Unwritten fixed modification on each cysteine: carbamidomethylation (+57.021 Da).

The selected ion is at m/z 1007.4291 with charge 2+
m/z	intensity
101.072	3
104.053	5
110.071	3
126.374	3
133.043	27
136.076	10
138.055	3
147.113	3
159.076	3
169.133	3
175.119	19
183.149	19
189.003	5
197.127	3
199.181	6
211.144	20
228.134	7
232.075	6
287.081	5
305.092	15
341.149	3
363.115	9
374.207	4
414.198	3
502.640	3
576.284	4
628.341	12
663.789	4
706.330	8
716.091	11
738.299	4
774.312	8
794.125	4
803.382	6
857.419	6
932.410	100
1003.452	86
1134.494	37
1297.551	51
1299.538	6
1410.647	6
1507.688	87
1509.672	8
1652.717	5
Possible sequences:
#1 MACGSPLYMAPELCEER (0.99)
Modifications: only the fixed ones
Formula: C83H132N22O28S4
Intensity explained: 80%
Protein: non-specific serine/threonine protein kinase (25N14.205, Q586J4)
Position in protein: 186-202
Measured neutral mass: 2012.844 Da
Annotation: y7 (932.410), y12 (1507.688), y8 (1003.452), y10 (1297.551), y9 (1134.494), immonium C(cam) (133.043), PL internal (211.144), PL-CO internal (183.149), y1 (175.119), CGS internal (305.092), immonium Y (136.076), b3 (363.115), y5 (706.330), y11 (1410.647), AC internal (232.075), immonium M (104.053), CGS-H2O internal (287.081), PLYMA internal (576.284), PLY internal (374.207)

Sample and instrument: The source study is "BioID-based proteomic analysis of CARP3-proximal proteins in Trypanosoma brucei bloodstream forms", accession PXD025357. This one is from Trypanosoma brucei. Recorded for this sample: material: cells; time: bloodstream form. The proteins were cleaved with trypsin. Instrument: Q Exactive. Fragment peaks have been charge-reduced to 1+ wherever their charge could be determined.